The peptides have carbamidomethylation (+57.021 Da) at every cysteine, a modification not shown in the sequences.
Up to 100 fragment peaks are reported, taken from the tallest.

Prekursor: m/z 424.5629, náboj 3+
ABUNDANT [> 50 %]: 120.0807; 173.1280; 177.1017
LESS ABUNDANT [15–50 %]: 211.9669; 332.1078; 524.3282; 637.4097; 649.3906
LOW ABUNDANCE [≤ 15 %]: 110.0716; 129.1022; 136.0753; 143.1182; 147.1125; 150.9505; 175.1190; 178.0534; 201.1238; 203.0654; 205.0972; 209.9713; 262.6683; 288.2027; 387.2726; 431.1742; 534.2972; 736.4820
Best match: GFSDEVIHVLR (0.99)
Mods: none; Molecular formula: C57H90N16O17; Theoretical neutral mass: 1270.6670 Da; Intensity explained: 70%; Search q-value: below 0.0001; Protein's organism: Pseudomonas putida; Measured neutral mass: 1270.667 Da; Order taken from the database: G1-F2, S3-E5
Labelled peaks: 120.0807 is imm(F); 177.1017 is a2; 524.3282 is y4; 637.4097 is y5; 332.1078 is internal SDE; 262.6683 is y4²⁺; 203.0654 is internal SD; 110.0716 is imm(H); 534.2972 is y9²⁺; 175.1190 is y1; 387.2726 is y3; 288.2027 is y2; 736.4820 is y6; 205.0972 is b2; 431.1742 is internal SDEV

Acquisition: The sample was sourced from Pseudomonas putida KT2440. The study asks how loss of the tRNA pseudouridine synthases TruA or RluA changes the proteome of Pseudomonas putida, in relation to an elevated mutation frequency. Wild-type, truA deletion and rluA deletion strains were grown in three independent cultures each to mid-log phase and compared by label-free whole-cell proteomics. Conditions of this sample: strain: PaW85 (KT2440 isogenic); material: whole cells; genotype: truA deletion; medium: M9 glucose + casamino acids; time: mid-log phase. Proteolysis: trypsin. The instrument was LTQ Orbitrap XL.